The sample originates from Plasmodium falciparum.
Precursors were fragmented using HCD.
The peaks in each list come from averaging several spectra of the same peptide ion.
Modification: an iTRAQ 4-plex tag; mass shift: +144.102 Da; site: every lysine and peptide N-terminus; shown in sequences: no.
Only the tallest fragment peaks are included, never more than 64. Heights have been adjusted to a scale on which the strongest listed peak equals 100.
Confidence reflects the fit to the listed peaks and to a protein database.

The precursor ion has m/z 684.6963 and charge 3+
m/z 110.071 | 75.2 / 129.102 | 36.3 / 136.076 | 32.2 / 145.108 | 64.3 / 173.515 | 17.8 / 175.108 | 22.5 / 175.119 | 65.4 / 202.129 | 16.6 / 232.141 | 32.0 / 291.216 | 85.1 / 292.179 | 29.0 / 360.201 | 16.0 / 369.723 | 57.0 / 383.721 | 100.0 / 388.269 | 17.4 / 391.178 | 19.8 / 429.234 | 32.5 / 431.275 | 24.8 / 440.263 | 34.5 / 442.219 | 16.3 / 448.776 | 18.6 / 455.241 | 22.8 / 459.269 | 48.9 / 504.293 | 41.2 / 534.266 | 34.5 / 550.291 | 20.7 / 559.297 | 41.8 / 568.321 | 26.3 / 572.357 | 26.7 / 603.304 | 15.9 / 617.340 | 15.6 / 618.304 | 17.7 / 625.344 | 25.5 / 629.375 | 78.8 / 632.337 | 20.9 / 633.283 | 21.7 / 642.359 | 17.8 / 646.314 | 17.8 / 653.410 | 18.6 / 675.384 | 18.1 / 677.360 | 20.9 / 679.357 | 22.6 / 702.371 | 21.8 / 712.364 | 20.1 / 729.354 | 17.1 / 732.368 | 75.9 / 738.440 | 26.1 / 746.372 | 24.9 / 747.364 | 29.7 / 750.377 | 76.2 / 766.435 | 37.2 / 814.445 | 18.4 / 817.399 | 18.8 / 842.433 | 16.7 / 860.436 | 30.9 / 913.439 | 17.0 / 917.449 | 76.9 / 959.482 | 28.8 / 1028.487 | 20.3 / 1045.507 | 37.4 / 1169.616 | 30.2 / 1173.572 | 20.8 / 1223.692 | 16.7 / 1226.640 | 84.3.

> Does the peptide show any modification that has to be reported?
No.

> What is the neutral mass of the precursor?
2051.067 Da [(m/z − 1.00728) × 3].

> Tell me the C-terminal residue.
R (arginine).

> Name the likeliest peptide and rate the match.
TNVLGHLQQGGAPTPFDR
Probability correct: 99%
Runners-up: n/a

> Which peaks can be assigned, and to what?
175.12 y1 | 534.27 y4 | 732.37 y6 | 860.44 y8 | 917.45 y9 | 1045.51 y10 | 1173.57 y11 | 712.36 y13++ | 360.20 b2 | 459.27 b3 | 572.36 b4 | 629.38 b5 | 766.44 b6 | 383.72 b6++ | 440.26 b7++ | 504.29 b8++ | 568.32 b9++ | 625.34 b11++ | 1028.49 y10-NH3 | 431.28 a3 | 738.44 a6 | 110.07 H immonium | 145.11 tag ion

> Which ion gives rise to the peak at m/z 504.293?
The identity of the m/z 504.293 peak is b8++: the first 8 residues (TNVLGHLQ), charge 2+.

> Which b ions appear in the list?
b2, b3, b4, b5, b6, b7, b8, b9 and b11.

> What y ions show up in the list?
y1, y4, y6, y8, y9, y10, y11 and y13.